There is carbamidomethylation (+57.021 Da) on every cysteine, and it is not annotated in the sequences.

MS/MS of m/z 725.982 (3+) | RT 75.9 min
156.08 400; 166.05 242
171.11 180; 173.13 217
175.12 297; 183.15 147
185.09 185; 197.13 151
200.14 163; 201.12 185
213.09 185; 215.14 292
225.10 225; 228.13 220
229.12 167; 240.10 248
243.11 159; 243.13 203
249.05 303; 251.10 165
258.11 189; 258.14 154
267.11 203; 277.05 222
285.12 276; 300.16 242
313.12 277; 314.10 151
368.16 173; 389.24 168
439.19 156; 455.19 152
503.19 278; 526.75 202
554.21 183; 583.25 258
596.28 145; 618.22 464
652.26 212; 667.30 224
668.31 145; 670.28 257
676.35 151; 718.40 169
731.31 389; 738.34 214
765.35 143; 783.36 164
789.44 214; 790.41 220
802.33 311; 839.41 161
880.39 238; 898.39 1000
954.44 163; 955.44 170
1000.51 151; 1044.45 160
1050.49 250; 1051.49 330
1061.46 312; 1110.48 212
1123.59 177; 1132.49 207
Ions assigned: 156.08 is y1; 225.10 is b2; 267.11 is y2-18; 285.12 is y2; 300.16 is internal AID; 368.16 is y3-64; 439.19 is y4-64; 455.19 is b4; 503.19 is y4; 583.25 is b5; 618.22 is y5; 652.26 is b6-18; 667.30 is y6-64; 670.28 is b6; 731.31 is y6; 738.34 is y7-64; 765.35 is b7-18; 783.36 is b7; 802.33 is y7; 880.39 is b8-18; 898.39 is b8; 1044.45 is y9; 1061.46 is b9; 1132.49 is b10
Peptide call: HSTEQSLDYANQAIDAM(ox)EH
How sure: firm
Competing matches: none found
Calculated monoisotopic mass: 2174.9175 Da | Matched intensity: 46% | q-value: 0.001 | Source protein: Aminopeptidase-like protein AC3.5 (AC3.5, Q17405) | Measured neutral mass: 2174.924 Da | Peptide ends: one end was not made by the enzyme

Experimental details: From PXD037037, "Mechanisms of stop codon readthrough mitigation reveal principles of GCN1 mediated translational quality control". Species in the dataset: Caenorhabditis elegans and Homo sapiens. Cleavage enzyme: trypsin. Spectra were recorded on Q Exactive HF using HCD fragmentation.